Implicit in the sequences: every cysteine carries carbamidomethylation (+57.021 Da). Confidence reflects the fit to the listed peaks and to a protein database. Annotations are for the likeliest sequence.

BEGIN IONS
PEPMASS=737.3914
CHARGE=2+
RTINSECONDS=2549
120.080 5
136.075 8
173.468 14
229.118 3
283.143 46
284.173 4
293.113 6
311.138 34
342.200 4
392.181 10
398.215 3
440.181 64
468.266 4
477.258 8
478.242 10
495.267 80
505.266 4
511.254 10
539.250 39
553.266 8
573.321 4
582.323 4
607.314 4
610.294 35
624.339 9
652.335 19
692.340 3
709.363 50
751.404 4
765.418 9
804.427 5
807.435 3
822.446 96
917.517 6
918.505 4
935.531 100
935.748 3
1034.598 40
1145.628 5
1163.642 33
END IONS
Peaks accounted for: immonium F = 120.080; immonium Y = 136.075; internal EV = 229.118; a2 = 283.143; y2 = 284.173; internal YE = 293.113; b2 = 311.138; internal EVI = 342.200; internal YEV = 392.181; y3 = 398.215; b3 = 440.181; y8 2+ = 468.266; y4-H2O = 477.258; y4-NH3 = 478.242; y4 = 495.267; internal YEVI = 505.266; a4 = 511.254; b4 = 539.250; y10-H2O 2+ = 573.321; y10 2+ = 582.323; y5 = 610.294; a5 = 624.339; b5 = 652.335; y6-NH3 = 692.340; y6 = 709.363; b6 = 765.418; y7 = 822.446; y8-H2O = 917.517; y8-NH3 = 918.505; y8 = 935.531; y9 = 1034.598; y10-H2O = 1145.628; y10 = 1163.642
Top hit: FYEVILVDPNHK
Match confidence: high, 99%
Precursor error: +1.3 ppm | Share of listed intensity explained: 95% | Protein match: Ribosomal protein L15 (rpl15a, B6K5E4) | Residues: 129-140 | Protein's organism: Schizosaccharomyces japonicus | Order taken from the database: F1-Y2, H11-K12

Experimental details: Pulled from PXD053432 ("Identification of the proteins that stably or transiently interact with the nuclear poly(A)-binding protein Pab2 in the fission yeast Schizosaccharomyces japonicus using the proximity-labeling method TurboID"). The sample was prepared from Schizosaccharomyces japonicus. Sample details: material: vegetative cells; genotype: parental strain (untagged); treatment: no bait (parental control); extract: streptavidin enrichment of biotinylated proteins. Protease for the digest: trypsin. Instrument: Orbitrap Fusion, HCD.